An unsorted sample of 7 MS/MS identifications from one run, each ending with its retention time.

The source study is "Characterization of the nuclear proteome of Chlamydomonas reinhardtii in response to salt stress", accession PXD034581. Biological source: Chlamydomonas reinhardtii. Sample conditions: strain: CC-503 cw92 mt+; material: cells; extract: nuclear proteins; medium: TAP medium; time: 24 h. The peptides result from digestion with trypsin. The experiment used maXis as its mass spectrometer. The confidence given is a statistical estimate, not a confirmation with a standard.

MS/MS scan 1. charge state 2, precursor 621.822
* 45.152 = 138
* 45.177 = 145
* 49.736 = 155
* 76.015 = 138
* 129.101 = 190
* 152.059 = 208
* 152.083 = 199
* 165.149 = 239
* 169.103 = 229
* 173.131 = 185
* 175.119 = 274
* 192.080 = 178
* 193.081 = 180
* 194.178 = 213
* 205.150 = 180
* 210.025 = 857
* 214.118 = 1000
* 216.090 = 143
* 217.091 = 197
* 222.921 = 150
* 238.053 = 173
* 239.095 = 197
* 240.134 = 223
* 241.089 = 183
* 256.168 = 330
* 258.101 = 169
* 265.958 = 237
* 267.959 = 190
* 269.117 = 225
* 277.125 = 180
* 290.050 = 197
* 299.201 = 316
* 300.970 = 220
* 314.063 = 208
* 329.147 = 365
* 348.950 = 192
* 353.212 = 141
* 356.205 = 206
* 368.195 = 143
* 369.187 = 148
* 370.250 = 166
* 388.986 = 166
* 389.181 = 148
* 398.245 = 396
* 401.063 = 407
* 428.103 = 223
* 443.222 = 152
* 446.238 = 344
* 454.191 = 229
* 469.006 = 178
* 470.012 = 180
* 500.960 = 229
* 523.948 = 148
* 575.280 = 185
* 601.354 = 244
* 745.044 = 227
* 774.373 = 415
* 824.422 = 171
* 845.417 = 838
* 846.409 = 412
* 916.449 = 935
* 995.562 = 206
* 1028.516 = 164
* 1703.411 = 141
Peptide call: AAALAAAQEAAER
Conf.: very strong, 99%
Annotated peaks:
* 45.152 = 138 "none"
* 45.177 = 145 "none"
* 49.736 = 155 "none"
* 76.015 = 138 "none"
* 129.101 = 190 "none"
* 152.059 = 208 "none"
* 152.083 = 199 "none"
* 165.149 = 239 "none"
* 169.103 = 229 "none"
* 173.131 = 185 "none"
* 175.119 = 274 "y1"
* 192.080 = 178 "none"
* 193.081 = 180 "none"
* 194.178 = 213 "none"
* 205.150 = 180 "none"
* 210.025 = 857 "none"
* 214.118 = 1000 "b3"
* 216.090 = 143 "none"
* 217.091 = 197 "none"
* 222.921 = 150 "none"
* 238.053 = 173 "none"
* 239.095 = 197 "none"
* 240.134 = 223 "none"
* 241.089 = 183 "none"
* 256.168 = 330 "internal-AAL"
* 258.101 = 169 "none"
* 265.958 = 237 "none"
* 267.959 = 190 "none"
* 269.117 = 225 "none"
* 277.125 = 180 "none"
* 290.050 = 197 "none"
* 299.201 = 316 "none"
* 300.970 = 220 "none"
* 314.063 = 208 "none"
* 329.147 = 365 "internal-AQE"
* 348.950 = 192 "none"
* 353.212 = 141 "none"
* 356.205 = 206 "none"
* 368.195 = 143 "none"
* 369.187 = 148 "none"
* 370.250 = 166 "none"
* 388.986 = 166 "none"
* 389.181 = 148 "none"
* 398.245 = 396 "b5"
* 401.063 = 407 "none"
* 428.103 = 223 "none"
* 443.222 = 152 "none"
* 446.238 = 344 "y4"
* 454.191 = 229 "none"
* 469.006 = 178 "none"
* 470.012 = 180 "none"
* 500.960 = 229 "none"
* 523.948 = 148 "none"
* 575.280 = 185 "y5"
* 601.354 = 244 "none"
* 745.044 = 227 "none"
* 774.373 = 415 "y7"
* 824.422 = 171 "none"
* 845.417 = 838 "y8"
* 846.409 = 412 "none"
* 916.449 = 935 "y9"
* 995.562 = 206 "none"
* 1028.516 = 164 "none"
* 1703.411 = 141 "none"
RT: 42.7 min

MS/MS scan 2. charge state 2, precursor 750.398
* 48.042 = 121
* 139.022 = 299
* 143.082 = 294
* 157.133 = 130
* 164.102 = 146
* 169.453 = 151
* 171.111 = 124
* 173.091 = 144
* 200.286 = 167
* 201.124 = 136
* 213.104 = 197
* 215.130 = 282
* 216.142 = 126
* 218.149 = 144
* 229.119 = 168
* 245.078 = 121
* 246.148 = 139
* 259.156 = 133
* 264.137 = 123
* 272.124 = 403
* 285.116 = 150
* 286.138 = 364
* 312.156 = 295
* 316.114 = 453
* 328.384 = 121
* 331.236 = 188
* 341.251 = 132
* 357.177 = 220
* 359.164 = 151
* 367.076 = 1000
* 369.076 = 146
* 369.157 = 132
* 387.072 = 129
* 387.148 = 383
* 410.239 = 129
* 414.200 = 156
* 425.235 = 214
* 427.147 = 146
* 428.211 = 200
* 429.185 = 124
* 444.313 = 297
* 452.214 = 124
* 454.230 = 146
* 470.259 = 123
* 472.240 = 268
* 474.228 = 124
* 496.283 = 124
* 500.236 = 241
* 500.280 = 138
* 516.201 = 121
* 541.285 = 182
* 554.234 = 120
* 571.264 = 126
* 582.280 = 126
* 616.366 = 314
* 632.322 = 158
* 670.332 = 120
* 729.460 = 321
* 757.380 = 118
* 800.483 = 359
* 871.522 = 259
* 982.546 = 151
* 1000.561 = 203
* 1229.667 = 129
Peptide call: AAEDLEAALGDLLAK
Conf.: very strong, 99%
Annotated peaks:
* 48.042 = 121 "none"
* 139.022 = 299 "none"
* 143.082 = 294 "b2"
* 157.133 = 130 "none"
* 164.102 = 146 "none"
* 169.453 = 151 "none"
* 171.111 = 124 "none"
* 173.091 = 144 "none"
* 200.286 = 167 "none"
* 201.124 = 136 "y2-NH3"
* 213.104 = 197 "none"
* 215.130 = 282 "none"
* 216.142 = 126 "none"
* 218.149 = 144 "y2"
* 229.119 = 168 "none"
* 245.078 = 121 "none"
* 246.148 = 139 "none"
* 259.156 = 133 "none"
* 264.137 = 123 "none"
* 272.124 = 403 "b3"
* 285.116 = 150 "none"
* 286.138 = 364 "internal-LGD"
* 312.156 = 295 "none"
* 316.114 = 453 "internal-AED"
* 328.384 = 121 "none"
* 331.236 = 188 "y3"
* 341.251 = 132 "none"
* 357.177 = 220 "internal-ALGD"
* 359.164 = 151 "none"
* 367.076 = 1000 "none"
* 369.076 = 146 "none"
* 369.157 = 132 "none"
* 387.072 = 129 "none"
* 387.148 = 383 "b4"
* 410.239 = 129 "none"
* 414.200 = 156 "none"
* 425.235 = 214 "none"
* 427.147 = 146 "none"
* 428.211 = 200 "none"
* 429.185 = 124 "none"
* 444.313 = 297 "y4"
* 452.214 = 124 "none"
* 454.230 = 146 "none"
* 470.259 = 123 "none"
* 472.240 = 268 "a5"
* 474.228 = 124 "none"
* 496.283 = 124 "none"
* 500.236 = 241 "b5"
* 500.280 = 138 "none"
* 516.201 = 121 "none"
* 541.285 = 182 "none"
* 554.234 = 120 "none"
* 571.264 = 126 "none"
* 582.280 = 126 "none"
* 616.366 = 314 "y6"
* 632.322 = 158 "none"
* 670.332 = 120 "none"
* 729.460 = 321 "y7"
* 757.380 = 118 "none"
* 800.483 = 359 "y8"
* 871.522 = 259 "y9"
* 982.546 = 151 "y10-H2O"
* 1000.561 = 203 "y10"
* 1229.667 = 129 "none"
RT: 72.5 min

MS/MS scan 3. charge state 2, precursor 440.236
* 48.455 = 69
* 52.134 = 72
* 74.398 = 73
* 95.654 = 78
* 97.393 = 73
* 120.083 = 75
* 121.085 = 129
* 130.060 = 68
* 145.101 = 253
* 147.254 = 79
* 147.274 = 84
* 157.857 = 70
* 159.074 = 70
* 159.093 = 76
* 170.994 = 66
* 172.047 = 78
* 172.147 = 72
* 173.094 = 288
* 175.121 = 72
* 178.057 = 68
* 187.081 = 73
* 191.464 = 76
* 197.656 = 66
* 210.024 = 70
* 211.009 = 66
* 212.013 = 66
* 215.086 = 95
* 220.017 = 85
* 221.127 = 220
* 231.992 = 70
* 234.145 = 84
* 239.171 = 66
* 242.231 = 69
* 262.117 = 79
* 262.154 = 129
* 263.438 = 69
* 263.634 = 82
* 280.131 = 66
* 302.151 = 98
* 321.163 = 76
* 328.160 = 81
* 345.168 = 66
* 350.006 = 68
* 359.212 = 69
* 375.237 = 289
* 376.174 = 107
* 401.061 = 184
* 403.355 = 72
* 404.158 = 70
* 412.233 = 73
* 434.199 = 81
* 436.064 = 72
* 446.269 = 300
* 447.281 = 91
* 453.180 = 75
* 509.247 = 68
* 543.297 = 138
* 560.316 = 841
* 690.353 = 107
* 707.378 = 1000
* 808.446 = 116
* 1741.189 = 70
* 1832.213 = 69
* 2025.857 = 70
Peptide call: ATFNALSR
Conf.: very strong, 99%
Annotated peaks:
* 48.455 = 69 "none"
* 52.134 = 72 "none"
* 74.398 = 73 "none"
* 95.654 = 78 "none"
* 97.393 = 73 "none"
* 120.083 = 75 "immonium F"
* 121.085 = 129 "none"
* 130.060 = 68 "none"
* 145.101 = 253 "none"
* 147.254 = 79 "none"
* 147.274 = 84 "none"
* 157.857 = 70 "none"
* 159.074 = 70 "none"
* 159.093 = 76 "none"
* 170.994 = 66 "none"
* 172.047 = 78 "none"
* 172.147 = 72 "none"
* 173.094 = 288 "b2"
* 175.121 = 72 "y1"
* 178.057 = 68 "none"
* 187.081 = 73 "none"
* 191.464 = 76 "none"
* 197.656 = 66 "none"
* 210.024 = 70 "none"
* 211.009 = 66 "none"
* 212.013 = 66 "none"
* 215.086 = 95 "none"
* 220.017 = 85 "none"
* 221.127 = 220 "none"
* 231.992 = 70 "none"
* 234.145 = 84 "none"
* 239.171 = 66 "none"
* 242.231 = 69 "none"
* 262.117 = 79 "internal-FN"
* 262.154 = 129 "y2"
* 263.438 = 69 "none"
* 263.634 = 82 "none"
* 280.131 = 66 "none"
* 302.151 = 98 "b3-H2O"
* 321.163 = 76 "none"
* 328.160 = 81 "none"
* 345.168 = 66 "none"
* 350.006 = 68 "none"
* 359.212 = 69 "none"
* 375.237 = 289 "y3"
* 376.174 = 107 "none"
* 401.061 = 184 "none"
* 403.355 = 72 "none"
* 404.158 = 70 "none"
* 412.233 = 73 "none"
* 434.199 = 81 "b4"
* 436.064 = 72 "none"
* 446.269 = 300 "y4"
* 447.281 = 91 "none"
* 453.180 = 75 "none"
* 509.247 = 68 "none"
* 543.297 = 138 "y5-NH3"
* 560.316 = 841 "y5"
* 690.353 = 107 "y6-NH3"
* 707.378 = 1000 "y6"
* 808.446 = 116 "y7"
* 1741.189 = 70 "none"
* 1832.213 = 69 "none"
* 2025.857 = 70 "none"
RT: 42.8 min

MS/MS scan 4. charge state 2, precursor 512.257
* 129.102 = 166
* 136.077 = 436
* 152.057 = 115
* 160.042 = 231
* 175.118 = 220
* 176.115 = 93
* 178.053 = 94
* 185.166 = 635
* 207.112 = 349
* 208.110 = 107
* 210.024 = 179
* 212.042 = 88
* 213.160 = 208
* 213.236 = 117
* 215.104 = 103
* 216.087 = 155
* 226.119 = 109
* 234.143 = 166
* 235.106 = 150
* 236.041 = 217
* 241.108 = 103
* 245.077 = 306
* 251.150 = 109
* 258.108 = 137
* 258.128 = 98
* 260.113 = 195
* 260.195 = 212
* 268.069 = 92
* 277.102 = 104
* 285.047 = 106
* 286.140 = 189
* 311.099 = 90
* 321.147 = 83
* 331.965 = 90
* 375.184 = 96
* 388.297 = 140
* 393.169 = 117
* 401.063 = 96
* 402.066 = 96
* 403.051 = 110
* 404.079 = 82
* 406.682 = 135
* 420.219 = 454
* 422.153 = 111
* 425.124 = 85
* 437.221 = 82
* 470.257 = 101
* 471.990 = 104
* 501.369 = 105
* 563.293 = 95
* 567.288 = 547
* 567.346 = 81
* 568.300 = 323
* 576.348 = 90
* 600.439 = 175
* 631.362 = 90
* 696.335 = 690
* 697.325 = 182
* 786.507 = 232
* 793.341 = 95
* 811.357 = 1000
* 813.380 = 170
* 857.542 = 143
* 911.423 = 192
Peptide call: LVDEFGSTR
Conf.: very strong, 99%
Annotated peaks:
* 129.102 = 166 "none"
* 136.077 = 436 "none"
* 152.057 = 115 "none"
* 160.042 = 231 "none"
* 175.118 = 220 "y1"
* 176.115 = 93 "none"
* 178.053 = 94 "none"
* 185.166 = 635 "a2"
* 207.112 = 349 "none"
* 208.110 = 107 "none"
* 210.024 = 179 "none"
* 212.042 = 88 "none"
* 213.160 = 208 "b2"
* 213.236 = 117 "none"
* 215.104 = 103 "none"
* 216.087 = 155 "none"
* 226.119 = 109 "none"
* 234.143 = 166 "none"
* 235.106 = 150 "none"
* 236.041 = 217 "none"
* 241.108 = 103 "none"
* 245.077 = 306 "none"
* 251.150 = 109 "none"
* 258.108 = 137 "none"
* 258.128 = 98 "none"
* 260.113 = 195 "none"
* 260.195 = 212 "none"
* 268.069 = 92 "none"
* 277.102 = 104 "none"
* 285.047 = 106 "none"
* 286.140 = 189 "none"
* 311.099 = 90 "none"
* 321.147 = 83 "none"
* 331.965 = 90 "none"
* 375.184 = 96 "none"
* 388.297 = 140 "none"
* 393.169 = 117 "none"
* 401.063 = 96 "none"
* 402.066 = 96 "none"
* 403.051 = 110 "none"
* 404.079 = 82 "none"
* 406.682 = 135 "none"
* 420.219 = 454 "y4"
* 422.153 = 111 "none"
* 425.124 = 85 "none"
* 437.221 = 82 "none"
* 470.257 = 101 "none"
* 471.990 = 104 "none"
* 501.369 = 105 "none"
* 563.293 = 95 "none"
* 567.288 = 547 "y5"
* 567.346 = 81 "none"
* 568.300 = 323 "none"
* 576.348 = 90 "none"
* 600.439 = 175 "none"
* 631.362 = 90 "none"
* 696.335 = 690 "y6"
* 697.325 = 182 "none"
* 786.507 = 232 "none"
* 793.341 = 95 "y7-H2O"
* 811.357 = 1000 "y7"
* 813.380 = 170 "none"
* 857.542 = 143 "none"
* 911.423 = 192 "none"
RT: 43.5 min

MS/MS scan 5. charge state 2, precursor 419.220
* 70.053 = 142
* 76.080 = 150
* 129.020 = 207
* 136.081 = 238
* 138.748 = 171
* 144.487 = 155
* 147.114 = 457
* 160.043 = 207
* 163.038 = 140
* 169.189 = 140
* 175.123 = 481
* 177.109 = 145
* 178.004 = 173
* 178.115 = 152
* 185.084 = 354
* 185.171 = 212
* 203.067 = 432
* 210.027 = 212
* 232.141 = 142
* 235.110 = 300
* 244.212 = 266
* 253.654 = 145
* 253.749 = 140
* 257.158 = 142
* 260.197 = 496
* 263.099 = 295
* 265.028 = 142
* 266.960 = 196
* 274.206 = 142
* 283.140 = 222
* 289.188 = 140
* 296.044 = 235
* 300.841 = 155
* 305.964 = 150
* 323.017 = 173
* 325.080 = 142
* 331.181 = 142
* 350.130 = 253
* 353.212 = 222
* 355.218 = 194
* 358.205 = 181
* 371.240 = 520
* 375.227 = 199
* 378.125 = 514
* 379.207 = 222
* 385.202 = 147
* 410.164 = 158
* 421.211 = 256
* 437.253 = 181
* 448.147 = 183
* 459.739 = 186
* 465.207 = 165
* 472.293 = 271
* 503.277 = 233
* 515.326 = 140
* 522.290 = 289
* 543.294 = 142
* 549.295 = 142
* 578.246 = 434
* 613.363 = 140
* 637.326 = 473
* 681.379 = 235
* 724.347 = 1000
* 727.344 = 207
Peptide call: ISDFDLK
Conf.: very strong, 99%
Annotated peaks:
* 70.053 = 142 "none"
* 76.080 = 150 "none"
* 129.020 = 207 "none"
* 136.081 = 238 "none"
* 138.748 = 171 "none"
* 144.487 = 155 "none"
* 147.114 = 457 "y1"
* 160.043 = 207 "none"
* 163.038 = 140 "none"
* 169.189 = 140 "none"
* 175.123 = 481 "none"
* 177.109 = 145 "none"
* 178.004 = 173 "none"
* 178.115 = 152 "none"
* 185.084 = 354 "none"
* 185.171 = 212 "none"
* 203.067 = 432 "none"
* 210.027 = 212 "none"
* 232.141 = 142 "none"
* 235.110 = 300 "none"
* 244.212 = 266 "none"
* 253.654 = 145 "none"
* 253.749 = 140 "none"
* 257.158 = 142 "none"
* 260.197 = 496 "y2"
* 263.099 = 295 "none"
* 265.028 = 142 "none"
* 266.960 = 196 "none"
* 274.206 = 142 "none"
* 283.140 = 222 "none"
* 289.188 = 140 "none"
* 296.044 = 235 "none"
* 300.841 = 155 "none"
* 305.964 = 150 "none"
* 323.017 = 173 "none"
* 325.080 = 142 "none"
* 331.181 = 142 "none"
* 350.130 = 253 "none"
* 353.212 = 222 "none"
* 355.218 = 194 "none"
* 358.205 = 181 "none"
* 371.240 = 520 "none"
* 375.227 = 199 "y3"
* 378.125 = 514 "none"
* 379.207 = 222 "none"
* 385.202 = 147 "none"
* 410.164 = 158 "none"
* 421.211 = 256 "none"
* 437.253 = 181 "none"
* 448.147 = 183 "none"
* 459.739 = 186 "none"
* 465.207 = 165 "none"
* 472.293 = 271 "none"
* 503.277 = 233 "none"
* 515.326 = 140 "none"
* 522.290 = 289 "y4"
* 543.294 = 142 "none"
* 549.295 = 142 "none"
* 578.246 = 434 "b5"
* 613.363 = 140 "none"
* 637.326 = 473 "y5"
* 681.379 = 235 "none"
* 724.347 = 1000 "y6"
* 727.344 = 207 "none"
RT: 47.2 min

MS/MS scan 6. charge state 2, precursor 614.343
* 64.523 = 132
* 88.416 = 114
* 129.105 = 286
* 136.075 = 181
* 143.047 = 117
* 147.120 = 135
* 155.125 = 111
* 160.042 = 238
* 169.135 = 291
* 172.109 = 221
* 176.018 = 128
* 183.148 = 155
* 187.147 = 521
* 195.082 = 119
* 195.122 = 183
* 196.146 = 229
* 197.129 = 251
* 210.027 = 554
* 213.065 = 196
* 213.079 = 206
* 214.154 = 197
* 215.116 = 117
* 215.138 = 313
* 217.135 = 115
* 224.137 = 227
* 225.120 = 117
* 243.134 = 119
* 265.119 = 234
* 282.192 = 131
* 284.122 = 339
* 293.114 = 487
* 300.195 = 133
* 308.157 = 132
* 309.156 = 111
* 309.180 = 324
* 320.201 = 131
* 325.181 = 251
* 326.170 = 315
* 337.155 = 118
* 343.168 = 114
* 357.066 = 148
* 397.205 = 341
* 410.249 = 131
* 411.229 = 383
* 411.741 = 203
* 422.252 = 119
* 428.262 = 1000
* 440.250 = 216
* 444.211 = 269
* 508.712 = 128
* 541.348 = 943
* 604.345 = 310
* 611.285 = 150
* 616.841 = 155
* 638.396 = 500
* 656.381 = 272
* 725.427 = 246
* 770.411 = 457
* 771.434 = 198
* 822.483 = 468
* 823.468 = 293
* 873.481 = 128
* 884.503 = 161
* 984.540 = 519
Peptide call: YELPSPPVAVR
Conf.: strong, 90%
Annotated peaks:
* 64.523 = 132 "none"
* 88.416 = 114 "none"
* 129.105 = 286 "none"
* 136.075 = 181 "immonium Y"
* 143.047 = 117 "none"
* 147.120 = 135 "none"
* 155.125 = 111 "none"
* 160.042 = 238 "none"
* 169.135 = 291 "none"
* 172.109 = 221 "none"
* 176.018 = 128 "none"
* 183.148 = 155 "none"
* 187.147 = 521 "none"
* 195.082 = 119 "none"
* 195.122 = 183 "none"
* 196.146 = 229 "none"
* 197.129 = 251 "none"
* 210.027 = 554 "none"
* 213.065 = 196 "none"
* 213.079 = 206 "none"
* 214.154 = 197 "none"
* 215.116 = 117 "none"
* 215.138 = 313 "none"
* 217.135 = 115 "none"
* 224.137 = 227 "none"
* 225.120 = 117 "none"
* 243.134 = 119 "none"
* 265.119 = 234 "a2"
* 282.192 = 131 "none"
* 284.122 = 339 "none"
* 293.114 = 487 "b2"
* 300.195 = 133 "none"
* 308.157 = 132 "none"
* 309.156 = 111 "none"
* 309.180 = 324 "none"
* 320.201 = 131 "none"
* 325.181 = 251 "none"
* 326.170 = 315 "none"
* 337.155 = 118 "none"
* 343.168 = 114 "none"
* 357.066 = 148 "none"
* 397.205 = 341 "none"
* 410.249 = 131 "none"
* 411.229 = 383 "none"
* 411.741 = 203 "y8^2+"
* 422.252 = 119 "none"
* 428.262 = 1000 "none"
* 440.250 = 216 "none"
* 444.211 = 269 "none"
* 508.712 = 128 "none"
* 541.348 = 943 "y5"
* 604.345 = 310 "none"
* 611.285 = 150 "none"
* 616.841 = 155 "none"
* 638.396 = 500 "y6"
* 656.381 = 272 "none"
* 725.427 = 246 "y7"
* 770.411 = 457 "none"
* 771.434 = 198 "none"
* 822.483 = 468 "y8"
* 823.468 = 293 "none"
* 873.481 = 128 "none"
* 884.503 = 161 "none"
* 984.540 = 519 "none"
RT: 55.4 min

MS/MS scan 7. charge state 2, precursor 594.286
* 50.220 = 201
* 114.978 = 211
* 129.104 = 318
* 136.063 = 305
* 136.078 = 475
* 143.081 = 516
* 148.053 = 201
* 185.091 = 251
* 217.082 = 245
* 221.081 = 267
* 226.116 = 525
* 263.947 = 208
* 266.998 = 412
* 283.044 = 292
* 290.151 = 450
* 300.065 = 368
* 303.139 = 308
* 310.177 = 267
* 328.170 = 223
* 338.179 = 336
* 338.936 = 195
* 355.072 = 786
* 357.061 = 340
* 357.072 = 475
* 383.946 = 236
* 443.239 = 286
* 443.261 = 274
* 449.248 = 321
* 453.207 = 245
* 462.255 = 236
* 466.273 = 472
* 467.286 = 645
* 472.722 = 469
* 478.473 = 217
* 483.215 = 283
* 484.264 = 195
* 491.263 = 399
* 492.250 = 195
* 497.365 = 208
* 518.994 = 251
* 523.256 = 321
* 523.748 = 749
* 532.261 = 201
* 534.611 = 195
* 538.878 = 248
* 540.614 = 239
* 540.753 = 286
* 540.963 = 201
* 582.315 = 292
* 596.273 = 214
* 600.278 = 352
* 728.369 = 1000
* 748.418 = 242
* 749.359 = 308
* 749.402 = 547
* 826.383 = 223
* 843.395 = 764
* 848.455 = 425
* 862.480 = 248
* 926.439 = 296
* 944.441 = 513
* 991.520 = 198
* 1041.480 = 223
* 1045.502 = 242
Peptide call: AATTDFDRYK
Conf.: very strong, 99%
Annotated peaks:
* 50.220 = 201 "none"
* 114.978 = 211 "none"
* 129.104 = 318 "none"
* 136.063 = 305 "none"
* 136.078 = 475 "immonium Y"
* 143.081 = 516 "b2"
* 148.053 = 201 "none"
* 185.091 = 251 "none"
* 217.082 = 245 "none"
* 221.081 = 267 "none"
* 226.116 = 525 "b3-H2O"
* 263.947 = 208 "none"
* 266.998 = 412 "none"
* 283.044 = 292 "none"
* 290.151 = 450 "none"
* 300.065 = 368 "none"
* 303.139 = 308 "none"
* 310.177 = 267 "y2"
* 328.170 = 223 "none"
* 338.179 = 336 "none"
* 338.936 = 195 "none"
* 355.072 = 786 "none"
* 357.061 = 340 "none"
* 357.072 = 475 "none"
* 383.946 = 236 "none"
* 443.239 = 286 "none"
* 443.261 = 274 "none"
* 449.248 = 321 "y3-NH3"
* 453.207 = 245 "none"
* 462.255 = 236 "none"
* 466.273 = 472 "y3"
* 467.286 = 645 "none"
* 472.722 = 469 "y7^2+"
* 478.473 = 217 "none"
* 483.215 = 283 "none"
* 484.264 = 195 "none"
* 491.263 = 399 "none"
* 492.250 = 195 "none"
* 497.365 = 208 "none"
* 518.994 = 251 "none"
* 523.256 = 321 "y8^2+"
* 523.748 = 749 "none"
* 532.261 = 201 "none"
* 534.611 = 195 "none"
* 538.878 = 248 "none"
* 540.614 = 239 "none"
* 540.753 = 286 "none"
* 540.963 = 201 "none"
* 582.315 = 292 "none"
* 596.273 = 214 "none"
* 600.278 = 352 "none"
* 728.369 = 1000 "y5"
* 748.418 = 242 "none"
* 749.359 = 308 "none"
* 749.402 = 547 "none"
* 826.383 = 223 "y6-NH3"
* 843.395 = 764 "y6"
* 848.455 = 425 "none"
* 862.480 = 248 "none"
* 926.439 = 296 "y7-H2O"
* 944.441 = 513 "y7"
* 991.520 = 198 "none"
* 1041.480 = 223 "b9"
* 1045.502 = 242 "y8"
RT: 38.2 min